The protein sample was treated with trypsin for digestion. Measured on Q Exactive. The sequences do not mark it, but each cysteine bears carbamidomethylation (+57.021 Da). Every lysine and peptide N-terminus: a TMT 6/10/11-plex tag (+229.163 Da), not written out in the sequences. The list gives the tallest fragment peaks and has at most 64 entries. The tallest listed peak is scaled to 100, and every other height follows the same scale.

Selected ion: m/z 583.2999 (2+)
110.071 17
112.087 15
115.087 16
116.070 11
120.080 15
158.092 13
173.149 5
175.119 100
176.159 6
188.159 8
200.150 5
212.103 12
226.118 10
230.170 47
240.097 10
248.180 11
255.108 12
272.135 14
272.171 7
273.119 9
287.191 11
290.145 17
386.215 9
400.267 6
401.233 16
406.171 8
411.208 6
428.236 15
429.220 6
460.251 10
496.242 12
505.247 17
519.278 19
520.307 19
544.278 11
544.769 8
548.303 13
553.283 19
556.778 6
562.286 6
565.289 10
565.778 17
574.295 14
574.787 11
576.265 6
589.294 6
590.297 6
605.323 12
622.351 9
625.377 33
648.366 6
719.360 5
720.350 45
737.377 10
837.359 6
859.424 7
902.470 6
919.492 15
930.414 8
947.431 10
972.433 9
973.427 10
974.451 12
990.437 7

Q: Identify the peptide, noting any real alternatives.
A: GGGFGDRDR, probability 0.99

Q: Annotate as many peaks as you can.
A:
| m/z | ion |
|---|---|
| 112.087 | imm(R-NH3) |
| 120.080 | imm(F) |
| 158.092 | y1-NH3+ |
| 175.119 | y1+ |
| 230.170 | whole tag |
| 272.135 | y2-H2O+ |
| 273.119 | y2-NH3+ |
| 287.191 | b1+ |
| 290.145 | y2+ |
| 401.233 | b3+ |
| 428.236 | y3-H2O+ |
| 429.220 | y3-NH3+ |
| 496.242 | b8++ |
| 520.307 | a4+ |
| 548.303 | b4+ |
| 574.295 | precursor-H2O++ |
| 574.787 | precursor-NH3++ |
| 605.323 | b5+ |
| 720.350 | b6+ |
| 859.424 | b7-NH3+ |
| 974.451 | b8-NH3+ |

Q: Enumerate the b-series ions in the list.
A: b1, b3, b4, b5, b6 and b8.

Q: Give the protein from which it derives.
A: Probable ATP-dependent RNA helicase DDX17 (DDX17, Q92841), residues 82 to 90.

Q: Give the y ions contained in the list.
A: y1 and y2.

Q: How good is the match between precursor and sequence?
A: Theoretical m/z = 583.2992, thus error = +1.2 ppm.